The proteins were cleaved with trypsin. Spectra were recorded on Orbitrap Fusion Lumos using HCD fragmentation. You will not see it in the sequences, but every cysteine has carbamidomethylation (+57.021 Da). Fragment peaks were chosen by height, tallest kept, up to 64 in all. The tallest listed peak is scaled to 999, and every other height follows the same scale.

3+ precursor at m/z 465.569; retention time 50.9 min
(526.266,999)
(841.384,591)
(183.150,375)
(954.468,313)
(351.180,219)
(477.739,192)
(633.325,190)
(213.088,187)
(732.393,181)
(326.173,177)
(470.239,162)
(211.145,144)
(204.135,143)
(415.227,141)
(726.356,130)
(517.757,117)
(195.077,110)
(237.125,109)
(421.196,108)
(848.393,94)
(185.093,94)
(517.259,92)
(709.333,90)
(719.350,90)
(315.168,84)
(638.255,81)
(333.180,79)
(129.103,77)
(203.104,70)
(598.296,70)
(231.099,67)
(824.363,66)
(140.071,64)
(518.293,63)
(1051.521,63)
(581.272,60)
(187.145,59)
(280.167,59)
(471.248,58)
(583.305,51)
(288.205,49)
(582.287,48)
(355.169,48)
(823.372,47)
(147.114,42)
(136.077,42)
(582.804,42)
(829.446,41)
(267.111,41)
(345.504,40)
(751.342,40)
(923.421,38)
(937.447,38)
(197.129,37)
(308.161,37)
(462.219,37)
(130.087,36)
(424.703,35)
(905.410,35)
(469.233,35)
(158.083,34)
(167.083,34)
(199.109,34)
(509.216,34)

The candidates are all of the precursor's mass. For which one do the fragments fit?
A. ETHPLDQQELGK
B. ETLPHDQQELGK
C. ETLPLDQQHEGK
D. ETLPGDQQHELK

ETLPLDQQHEGK, listed as C. Looking at matched b and y ions, we get 5 for A, 9 for B, 14 for C and 8 for D.

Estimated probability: 0.99
Identified fragments: y1-H2O 129.103; y1-NH3 130.087; y1 147.114; int LP-CO 183.150; a2 203.104; y2 204.135; int LP 211.145; b2-H2O 213.088; b2 231.099; int HE 267.111; y3-H2O 315.168; b3-H2O 326.173; y3 333.180; y9+++ 351.180; y6-NH3++ 355.169; y7++ 421.196; y4 470.239; y8++ 477.739; int DQQH 509.216; y9-H2O++ 517.259; y9-NH3++ 517.757; y9++ 526.266; y5-NH3 581.272; int PLDQQ 582.287; y10++ 582.804; y10++ iso1 583.305; y5 598.296; y6-NH3 709.333; int PLDQQH 719.350; y6 726.356; y7-H2O 823.372; y7-NH3 824.363; y7 841.384; y8-NH3 937.447; y8 954.468; y9 1051.521